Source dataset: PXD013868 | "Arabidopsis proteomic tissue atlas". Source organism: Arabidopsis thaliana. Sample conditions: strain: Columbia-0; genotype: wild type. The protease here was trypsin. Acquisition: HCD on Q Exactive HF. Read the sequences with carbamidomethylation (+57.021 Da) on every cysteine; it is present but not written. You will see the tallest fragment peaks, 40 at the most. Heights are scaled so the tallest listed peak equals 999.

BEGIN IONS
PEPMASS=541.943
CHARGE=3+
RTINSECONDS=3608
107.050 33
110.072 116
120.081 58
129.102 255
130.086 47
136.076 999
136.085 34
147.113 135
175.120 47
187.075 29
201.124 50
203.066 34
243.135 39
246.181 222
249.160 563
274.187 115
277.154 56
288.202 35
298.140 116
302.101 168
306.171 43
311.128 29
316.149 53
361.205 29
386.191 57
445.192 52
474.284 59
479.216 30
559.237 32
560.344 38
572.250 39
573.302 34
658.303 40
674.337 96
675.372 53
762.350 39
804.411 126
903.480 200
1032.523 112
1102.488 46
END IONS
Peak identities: 129.102: y1-H2O+, 130.086: y1-NH3+, 136.076: imm(Y), 147.113: y1+, 201.124: internal SL, 203.066: internal N[+0.9840]S, 243.135: internal LE, 246.181: y2+, 249.160: a2+, 277.154: b2+, 298.140: internal LN[+0.9840]S-H2O, 316.149: internal LN[+0.9840]S, 361.205: y3+, 445.192: internal N[+0.9840]SLE, 479.216: b4+, 560.344: y5+, 573.302: y10++, 674.337: y12++, 675.372: y6+, 804.411: y7+, 903.480: y8+, 1032.523: y9+
Proposed sequence: YLN[+0.9840]SLEVEDAKDVK
Estimated confidence: fairly high
Modifications: deamidation on N3
Calculated monoisotopic mass: 1622.8039 Da
Intensity explained: 77%
Precursor neutral mass: 1622.807 Da